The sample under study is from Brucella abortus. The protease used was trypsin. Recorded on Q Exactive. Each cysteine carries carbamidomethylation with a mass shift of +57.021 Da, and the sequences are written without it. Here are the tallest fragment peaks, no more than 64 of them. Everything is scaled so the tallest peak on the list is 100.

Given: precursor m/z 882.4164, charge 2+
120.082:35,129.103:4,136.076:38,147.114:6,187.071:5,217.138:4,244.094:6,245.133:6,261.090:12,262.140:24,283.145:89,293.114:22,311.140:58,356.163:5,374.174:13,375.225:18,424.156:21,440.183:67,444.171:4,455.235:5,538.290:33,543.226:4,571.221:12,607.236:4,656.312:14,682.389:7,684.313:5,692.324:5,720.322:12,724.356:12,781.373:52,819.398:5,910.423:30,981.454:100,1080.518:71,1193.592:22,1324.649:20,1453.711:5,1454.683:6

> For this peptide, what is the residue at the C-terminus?
Lysine (K)

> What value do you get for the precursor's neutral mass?
It comes to 1762.818 Da, via (m/z − 1.00728) × 2.

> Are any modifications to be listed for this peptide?
No.

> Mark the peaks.
120.08 F immonium
129.10 y1-H2O
136.08 Y immonium
147.11 y1
187.07 int EG
217.14 int ML-CO
244.09 int EGG
245.13 int ML
261.09 int EM
262.14 y2
283.15 a2
293.11 int YE
311.14 b2
356.16 int EML-H2O
374.17 int EML
375.23 y3
424.16 int YEM
440.18 b3
538.29 y4
543.23 a4
571.22 b4
656.31 a5
684.31 b5
724.36 y6
781.37 y7
910.42 y8
981.45 y9
1080.52 y10
1193.59 y11
1324.65 y12
1453.71 y13

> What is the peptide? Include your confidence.
FYEMLVAEGGEYLDK (99%)

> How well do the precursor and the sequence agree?
The theoretical m/z is 882.4135, which gives an error of +3.3 ppm.

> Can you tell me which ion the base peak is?
The peak at m/z 981.454 belongs to y9, i.e. the last 9 residues (AEGGEYLDK), charge 1+.